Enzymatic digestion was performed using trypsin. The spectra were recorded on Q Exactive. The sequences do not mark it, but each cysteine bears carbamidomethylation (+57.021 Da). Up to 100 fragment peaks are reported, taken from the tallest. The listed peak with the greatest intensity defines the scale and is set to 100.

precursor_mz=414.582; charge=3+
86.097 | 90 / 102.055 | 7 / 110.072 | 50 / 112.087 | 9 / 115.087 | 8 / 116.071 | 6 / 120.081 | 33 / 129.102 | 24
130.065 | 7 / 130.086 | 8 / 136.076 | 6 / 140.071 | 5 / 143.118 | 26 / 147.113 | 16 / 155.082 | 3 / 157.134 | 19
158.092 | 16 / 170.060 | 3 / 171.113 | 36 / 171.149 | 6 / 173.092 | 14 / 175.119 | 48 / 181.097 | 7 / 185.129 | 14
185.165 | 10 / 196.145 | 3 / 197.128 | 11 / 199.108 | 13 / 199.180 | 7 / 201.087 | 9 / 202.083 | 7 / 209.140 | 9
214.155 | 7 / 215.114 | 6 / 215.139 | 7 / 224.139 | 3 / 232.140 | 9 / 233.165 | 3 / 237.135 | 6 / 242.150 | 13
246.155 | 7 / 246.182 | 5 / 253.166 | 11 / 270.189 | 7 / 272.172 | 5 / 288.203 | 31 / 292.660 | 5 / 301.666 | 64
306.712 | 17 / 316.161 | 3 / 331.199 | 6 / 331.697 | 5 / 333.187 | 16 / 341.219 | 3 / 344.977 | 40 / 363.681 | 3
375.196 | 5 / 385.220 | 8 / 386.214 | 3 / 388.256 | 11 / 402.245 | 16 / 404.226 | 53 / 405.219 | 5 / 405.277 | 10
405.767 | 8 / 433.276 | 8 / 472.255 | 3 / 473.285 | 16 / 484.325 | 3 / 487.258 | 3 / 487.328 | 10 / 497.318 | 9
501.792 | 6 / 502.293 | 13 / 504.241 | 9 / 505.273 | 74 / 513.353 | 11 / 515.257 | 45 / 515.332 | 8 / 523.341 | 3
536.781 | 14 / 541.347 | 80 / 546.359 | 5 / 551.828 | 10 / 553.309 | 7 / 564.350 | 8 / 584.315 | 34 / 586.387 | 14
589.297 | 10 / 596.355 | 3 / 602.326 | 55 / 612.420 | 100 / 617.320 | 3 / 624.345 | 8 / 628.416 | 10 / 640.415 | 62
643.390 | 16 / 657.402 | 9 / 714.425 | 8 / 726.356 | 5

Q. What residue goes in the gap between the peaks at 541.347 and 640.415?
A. A residue mass of 99.068, that of valine (V), matches the observed gap of 99.068.

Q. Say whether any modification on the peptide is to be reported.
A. No modification to report.

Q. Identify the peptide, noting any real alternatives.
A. LRLTGVPTATGR (prob. 99%)

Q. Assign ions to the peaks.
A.
* 86.10 = imm(L/I)
* 112.09 = imm(R-NH3)
* 155.08 = int. TA-H2O
* 158.09 = y1-NH3
* 173.09 = int. TA
* 175.12 = y1
* 181.10 = int. PT-H2O
* 197.13 = int. VP
* 199.11 = int. PT
* 215.11 = y2-NH3
* 215.14 = int. LT
* 232.14 = y2
* 253.17 = b2-NH3
* 270.19 = b2
* 292.66 = y6-H2O²⁺
* 301.67 = y6²⁺
* 316.16 = y3-NH3
* 333.19 = y3
* 386.21 = y4-H2O
* 404.23 = y4
* 484.33 = b4
* 487.26 = y5-H2O
* 505.27 = y5
* 513.35 = a5
* 523.34 = b5-H2O
* 541.35 = b5
* 584.32 = y6-H2O
* 602.33 = y6
* 612.42 = a6
* 640.42 = b6
Probably mixed in: AVALAAVGR [z=2] - b2 171.11, b3 242.15, y4 402.25, y5 473.29, y7 657.40